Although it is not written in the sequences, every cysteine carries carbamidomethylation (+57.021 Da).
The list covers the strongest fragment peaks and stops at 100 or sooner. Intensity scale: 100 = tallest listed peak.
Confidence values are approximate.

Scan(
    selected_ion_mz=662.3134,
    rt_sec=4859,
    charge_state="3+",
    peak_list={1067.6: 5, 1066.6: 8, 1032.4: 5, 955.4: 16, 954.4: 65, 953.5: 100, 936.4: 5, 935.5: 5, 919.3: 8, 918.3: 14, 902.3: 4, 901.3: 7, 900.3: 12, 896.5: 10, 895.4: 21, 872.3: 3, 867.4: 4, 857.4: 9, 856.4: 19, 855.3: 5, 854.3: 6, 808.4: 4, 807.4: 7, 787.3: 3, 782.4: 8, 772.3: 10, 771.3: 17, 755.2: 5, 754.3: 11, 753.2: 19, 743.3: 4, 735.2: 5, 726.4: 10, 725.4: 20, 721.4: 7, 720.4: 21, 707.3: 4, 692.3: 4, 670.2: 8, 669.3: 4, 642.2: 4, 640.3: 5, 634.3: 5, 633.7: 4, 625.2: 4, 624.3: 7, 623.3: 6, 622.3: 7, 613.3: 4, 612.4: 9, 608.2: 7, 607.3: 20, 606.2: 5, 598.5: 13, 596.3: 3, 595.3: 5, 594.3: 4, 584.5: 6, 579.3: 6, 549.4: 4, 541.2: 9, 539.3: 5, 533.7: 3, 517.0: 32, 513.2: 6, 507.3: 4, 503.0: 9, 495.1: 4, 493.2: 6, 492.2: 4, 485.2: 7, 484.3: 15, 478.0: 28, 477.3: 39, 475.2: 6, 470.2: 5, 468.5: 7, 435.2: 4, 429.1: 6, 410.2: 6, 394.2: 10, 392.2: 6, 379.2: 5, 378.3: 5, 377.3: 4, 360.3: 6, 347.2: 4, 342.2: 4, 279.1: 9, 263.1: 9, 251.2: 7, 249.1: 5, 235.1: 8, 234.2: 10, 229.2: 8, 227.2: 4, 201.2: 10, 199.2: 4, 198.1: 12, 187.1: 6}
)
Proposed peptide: M[+15.9949]MDFETFLPMLQHISK with an M+1 precursor - 0.40
Identified fragments:
  953.5 y8
  954.4 y8 13C
  477.3 y8++
  607.3 y10++
  725.4 y6
  753.2 b6-H2O
  856.4 y7
  771.3 b6
  484.3 y4
  918.3 b7
  598.5 y10-H2O++
  900.3 b7-H2O
  754.3 b6-H2O 13C
  394.2 b3
  234.2 y2
  772.3 b6 13C
  726.4 y6 13C
  612.4 y5
  857.4 y7 13C
  541.2 b4
  279.1 b2
  919.3 b7 13C
  670.2 b5
  1066.6 y9
  901.3 b7-H2O 13C
  485.2 y4 13C
  1067.6 y9 13C
  595.3 y5-NH3
  347.2 y3
  613.3 y5 13C
  594.3 y5-H2O

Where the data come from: Species of origin: Homo sapiens. Sample conditions: material: skeletal muscle biopsy; clinical group: healthy (no neuromuscular disorder); extract: whole tissue protein lysate, tryptic digest. Protein digestion was performed with trypsin. Peptides were fragmented with HCD and the spectra were recorded on Orbitrap Fusion Lumos. Low-resolution MS/MS; allow 0.5 m/z on fragment masses.